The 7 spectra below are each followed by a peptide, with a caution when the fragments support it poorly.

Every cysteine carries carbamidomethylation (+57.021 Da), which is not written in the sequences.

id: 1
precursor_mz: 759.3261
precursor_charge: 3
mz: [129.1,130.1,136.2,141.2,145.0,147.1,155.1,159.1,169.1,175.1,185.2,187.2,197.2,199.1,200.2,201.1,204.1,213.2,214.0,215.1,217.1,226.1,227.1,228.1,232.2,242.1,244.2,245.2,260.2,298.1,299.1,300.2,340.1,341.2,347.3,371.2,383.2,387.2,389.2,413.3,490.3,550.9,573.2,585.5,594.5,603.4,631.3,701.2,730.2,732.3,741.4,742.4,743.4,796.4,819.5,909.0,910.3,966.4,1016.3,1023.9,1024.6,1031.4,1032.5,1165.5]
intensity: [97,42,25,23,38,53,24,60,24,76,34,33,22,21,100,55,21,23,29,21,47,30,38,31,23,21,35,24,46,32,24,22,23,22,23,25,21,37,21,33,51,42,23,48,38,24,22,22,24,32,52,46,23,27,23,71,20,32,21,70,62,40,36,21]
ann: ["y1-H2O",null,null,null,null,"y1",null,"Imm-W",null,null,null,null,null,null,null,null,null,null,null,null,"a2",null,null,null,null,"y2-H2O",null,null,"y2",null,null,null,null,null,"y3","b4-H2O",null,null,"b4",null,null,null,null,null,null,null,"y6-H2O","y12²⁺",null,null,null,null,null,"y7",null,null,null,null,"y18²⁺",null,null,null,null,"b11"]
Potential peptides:
#1 DESGFKDPSSDWEM(+15.99)SQSSIK (high)
Chemical formula: C95H142N24O39S | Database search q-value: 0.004 | Stretches of unproven order: D1-E2, S3-G4, F5-P8, S9-D11, W12-E13, M14-S17

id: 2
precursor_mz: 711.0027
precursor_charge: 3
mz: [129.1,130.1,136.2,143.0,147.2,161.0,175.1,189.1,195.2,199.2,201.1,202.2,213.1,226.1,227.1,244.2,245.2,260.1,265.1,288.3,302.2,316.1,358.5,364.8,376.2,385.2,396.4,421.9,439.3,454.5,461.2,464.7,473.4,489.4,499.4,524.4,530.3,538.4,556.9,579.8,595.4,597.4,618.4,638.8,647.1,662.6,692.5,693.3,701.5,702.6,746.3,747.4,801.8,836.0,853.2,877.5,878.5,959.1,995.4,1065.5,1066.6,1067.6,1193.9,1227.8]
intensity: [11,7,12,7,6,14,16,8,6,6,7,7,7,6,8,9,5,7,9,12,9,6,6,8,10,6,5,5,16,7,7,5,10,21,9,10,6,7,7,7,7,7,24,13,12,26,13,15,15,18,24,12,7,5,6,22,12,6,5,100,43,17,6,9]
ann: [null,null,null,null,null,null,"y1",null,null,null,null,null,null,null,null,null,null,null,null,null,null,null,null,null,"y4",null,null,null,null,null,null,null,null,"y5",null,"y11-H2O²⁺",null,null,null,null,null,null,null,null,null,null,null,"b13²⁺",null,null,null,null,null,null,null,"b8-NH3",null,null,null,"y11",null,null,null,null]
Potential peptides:
#1 HLLGETRSDGSACNSGISGGR (high)
Chemical formula: C83H139N31O33S | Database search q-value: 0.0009 | Stretches of unproven order: H1-G10, S11-C13, N14-G16, S18-G20

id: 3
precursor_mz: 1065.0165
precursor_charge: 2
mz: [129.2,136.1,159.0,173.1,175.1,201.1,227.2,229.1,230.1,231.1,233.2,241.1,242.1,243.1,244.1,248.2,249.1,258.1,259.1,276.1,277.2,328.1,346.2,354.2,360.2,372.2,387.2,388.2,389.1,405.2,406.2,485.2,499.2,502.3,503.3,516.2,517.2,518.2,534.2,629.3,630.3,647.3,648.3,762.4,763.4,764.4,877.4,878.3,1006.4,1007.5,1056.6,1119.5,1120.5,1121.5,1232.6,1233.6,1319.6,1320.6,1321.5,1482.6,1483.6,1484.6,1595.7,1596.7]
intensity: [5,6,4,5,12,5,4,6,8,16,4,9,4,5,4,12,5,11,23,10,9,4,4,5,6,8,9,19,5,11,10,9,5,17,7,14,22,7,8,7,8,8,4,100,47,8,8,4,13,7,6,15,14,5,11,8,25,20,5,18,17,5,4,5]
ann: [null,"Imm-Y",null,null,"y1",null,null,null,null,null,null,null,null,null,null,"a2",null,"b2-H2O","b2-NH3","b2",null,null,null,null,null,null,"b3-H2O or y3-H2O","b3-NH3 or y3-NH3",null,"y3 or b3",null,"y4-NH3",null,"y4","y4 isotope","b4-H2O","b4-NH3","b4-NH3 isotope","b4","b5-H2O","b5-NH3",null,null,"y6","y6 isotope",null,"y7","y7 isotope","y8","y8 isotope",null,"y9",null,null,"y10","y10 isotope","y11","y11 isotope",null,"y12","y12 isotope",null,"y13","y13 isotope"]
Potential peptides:
#1 QFEELYSLLEDPYPMVR (very high)
Chemical formula: C98H145N21O30S | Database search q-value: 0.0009 | Stretches of unproven order: Q1-F2, P12-Y13, P14-V16

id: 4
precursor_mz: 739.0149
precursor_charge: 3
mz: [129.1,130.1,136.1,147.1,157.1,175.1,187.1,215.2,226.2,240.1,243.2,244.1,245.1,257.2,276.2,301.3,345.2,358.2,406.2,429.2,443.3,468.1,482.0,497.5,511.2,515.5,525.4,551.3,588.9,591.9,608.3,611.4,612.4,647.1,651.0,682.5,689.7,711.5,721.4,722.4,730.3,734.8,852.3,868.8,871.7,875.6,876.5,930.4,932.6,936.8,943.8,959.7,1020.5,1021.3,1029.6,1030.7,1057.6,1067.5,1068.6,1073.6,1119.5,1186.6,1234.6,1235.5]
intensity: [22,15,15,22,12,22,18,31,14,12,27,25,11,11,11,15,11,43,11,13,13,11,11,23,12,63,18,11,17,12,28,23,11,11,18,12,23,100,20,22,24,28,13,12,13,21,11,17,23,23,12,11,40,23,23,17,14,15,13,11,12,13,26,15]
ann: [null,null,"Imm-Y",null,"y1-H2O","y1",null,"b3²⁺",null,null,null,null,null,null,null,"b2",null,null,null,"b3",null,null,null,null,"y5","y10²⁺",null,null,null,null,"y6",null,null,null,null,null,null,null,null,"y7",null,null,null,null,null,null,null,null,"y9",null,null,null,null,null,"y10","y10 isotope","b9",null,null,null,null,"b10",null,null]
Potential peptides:
#1 YHQQGEGQEEPPLNPHGAAR (high)
Chemical formula: C94H139N31O32 | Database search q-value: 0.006 | Stretches of unproven order: Y1-H2, Q4-E9, P12-L13, H16-A19

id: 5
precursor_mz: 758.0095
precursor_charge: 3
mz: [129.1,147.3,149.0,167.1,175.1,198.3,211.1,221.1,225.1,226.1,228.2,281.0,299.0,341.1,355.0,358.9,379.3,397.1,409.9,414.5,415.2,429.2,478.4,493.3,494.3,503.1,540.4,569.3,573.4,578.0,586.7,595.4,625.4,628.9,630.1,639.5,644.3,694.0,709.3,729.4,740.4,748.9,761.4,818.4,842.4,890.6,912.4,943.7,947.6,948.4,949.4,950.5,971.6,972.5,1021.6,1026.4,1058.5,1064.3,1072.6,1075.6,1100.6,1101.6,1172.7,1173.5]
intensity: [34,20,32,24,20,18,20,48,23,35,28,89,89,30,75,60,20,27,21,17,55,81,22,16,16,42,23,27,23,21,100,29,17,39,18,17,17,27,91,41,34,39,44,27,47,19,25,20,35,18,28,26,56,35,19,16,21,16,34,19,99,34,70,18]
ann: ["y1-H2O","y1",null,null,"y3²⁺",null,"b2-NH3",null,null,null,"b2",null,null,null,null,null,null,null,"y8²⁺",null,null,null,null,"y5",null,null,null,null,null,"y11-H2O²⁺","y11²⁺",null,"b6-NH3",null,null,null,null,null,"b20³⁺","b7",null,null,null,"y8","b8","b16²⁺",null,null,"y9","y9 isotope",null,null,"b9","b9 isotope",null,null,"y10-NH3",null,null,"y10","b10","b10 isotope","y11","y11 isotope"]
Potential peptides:
#1 ARPMEGSLEEPQETSHSGSDK (very high)
Chemical formula: C91H146N28O38S | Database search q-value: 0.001 | Stretches of unproven order: A1-R2, P3-S7, T14-H16, S17-G18, S19-D20

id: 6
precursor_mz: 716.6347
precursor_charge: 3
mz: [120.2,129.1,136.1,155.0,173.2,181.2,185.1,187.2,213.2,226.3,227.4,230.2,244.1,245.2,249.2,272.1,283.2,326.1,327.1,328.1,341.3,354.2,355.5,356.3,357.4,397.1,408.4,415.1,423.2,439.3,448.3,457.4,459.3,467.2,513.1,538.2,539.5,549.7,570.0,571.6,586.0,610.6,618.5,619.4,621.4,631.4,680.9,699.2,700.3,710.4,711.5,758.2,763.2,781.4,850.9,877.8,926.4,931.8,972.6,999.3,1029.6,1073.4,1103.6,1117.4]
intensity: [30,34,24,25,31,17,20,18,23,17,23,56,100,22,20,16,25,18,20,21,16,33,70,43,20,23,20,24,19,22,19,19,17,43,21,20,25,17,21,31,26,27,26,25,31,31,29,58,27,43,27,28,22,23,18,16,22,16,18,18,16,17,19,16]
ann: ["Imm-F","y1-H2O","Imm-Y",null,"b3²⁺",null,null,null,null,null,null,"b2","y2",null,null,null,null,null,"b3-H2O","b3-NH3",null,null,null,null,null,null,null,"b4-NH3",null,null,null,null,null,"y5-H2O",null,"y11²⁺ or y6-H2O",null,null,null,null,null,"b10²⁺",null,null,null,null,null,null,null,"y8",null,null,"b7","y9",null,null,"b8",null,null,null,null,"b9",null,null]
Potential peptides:
#1 DNDSESDYM(+15.99)FM(+15.99)APGAGAIPK (high)
Chemical formula: C90H134N22O35S2 | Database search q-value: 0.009 | Stretches of unproven order: D1-N2, S4-D7, P13-I18, P19-K20

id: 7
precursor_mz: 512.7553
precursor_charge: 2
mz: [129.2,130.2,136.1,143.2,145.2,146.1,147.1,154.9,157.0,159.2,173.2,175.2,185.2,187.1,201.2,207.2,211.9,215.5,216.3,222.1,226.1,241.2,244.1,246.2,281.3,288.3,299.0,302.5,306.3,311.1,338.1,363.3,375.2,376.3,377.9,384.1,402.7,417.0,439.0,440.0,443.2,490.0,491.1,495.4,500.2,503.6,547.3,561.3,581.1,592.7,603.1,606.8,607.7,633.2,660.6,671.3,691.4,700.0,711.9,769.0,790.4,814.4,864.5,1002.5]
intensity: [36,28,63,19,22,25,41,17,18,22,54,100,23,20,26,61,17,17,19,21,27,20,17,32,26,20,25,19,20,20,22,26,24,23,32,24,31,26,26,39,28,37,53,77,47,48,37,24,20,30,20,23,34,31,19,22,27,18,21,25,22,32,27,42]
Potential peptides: unidentified

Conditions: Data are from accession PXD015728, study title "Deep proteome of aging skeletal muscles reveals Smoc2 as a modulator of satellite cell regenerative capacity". Source species: Homo sapiens. Proteins were proteolysed with trypsin. The measurements were made on Orbitrap Fusion Lumos. Fragments were measured at unit resolution, so match them within 0.5 m/z.